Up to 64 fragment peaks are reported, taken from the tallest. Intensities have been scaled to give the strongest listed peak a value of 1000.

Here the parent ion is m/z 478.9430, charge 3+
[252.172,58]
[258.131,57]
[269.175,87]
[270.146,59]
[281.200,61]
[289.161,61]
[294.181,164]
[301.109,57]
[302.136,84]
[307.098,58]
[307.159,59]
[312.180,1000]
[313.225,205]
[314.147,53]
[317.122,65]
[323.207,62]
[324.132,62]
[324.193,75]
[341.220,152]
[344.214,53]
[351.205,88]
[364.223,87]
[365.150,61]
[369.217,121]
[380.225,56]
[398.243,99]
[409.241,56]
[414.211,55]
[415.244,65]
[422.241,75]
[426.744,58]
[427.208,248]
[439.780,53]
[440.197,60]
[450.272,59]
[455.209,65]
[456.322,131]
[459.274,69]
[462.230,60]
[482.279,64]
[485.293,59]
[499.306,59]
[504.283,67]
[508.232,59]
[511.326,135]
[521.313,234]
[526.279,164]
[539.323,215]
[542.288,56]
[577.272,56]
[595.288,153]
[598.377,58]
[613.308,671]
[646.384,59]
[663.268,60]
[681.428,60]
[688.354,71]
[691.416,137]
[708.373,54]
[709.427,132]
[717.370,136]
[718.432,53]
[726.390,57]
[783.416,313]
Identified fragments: {"b2-H2O": 252.17, "int APT": 270.15, "int SVD": 302.14, "y5++": 307.16, "y2": 312.18, "a3": 313.23, "b3-H2O": 323.21, "b3-NH3": 324.19, "b3": 341.22, "int PTIG": 369.22, "y3": 427.21, "a5": 511.33, "b5-H2O": 521.31, "y4": 526.28, "b5": 539.32, "y5": 613.31, "b7-H2O": 691.42, "b7": 709.43, "y6": 726.39, "y7": 783.42}
Match: [Formyl]-KLAPTIGISVDHR (prob. 0.85)
Mods: formylation on the N-terminus
Chemical formula: C63H107N19O19
Calculated mass: 1433.7991 Da
Precursor error: +5.6 ppm
Share of listed intensity explained: 57%
Protein match: 60S ribosomal protein L13 (F2DVU2)
Residues: 88-100
Taxon: Hordeum vulgare
Measured neutral mass: 1433.807 Da

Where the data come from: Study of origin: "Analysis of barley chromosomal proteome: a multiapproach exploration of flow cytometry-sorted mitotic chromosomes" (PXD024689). Sample origin: Hordeum vulgare. The study characterises the proteome of barley mitotic metaphase chromosomes purified by flow cytometric sorting, testing several nuclease-assisted protein extraction and peptide fractionation protocols. Enrichment of chromosomal proteins was assessed against the original root-tip homogenate and the chromosome-depleted fraction. Sample conditions: strain: Morex. For digestion, trypsin was used. What were the spectra measured on? maXis.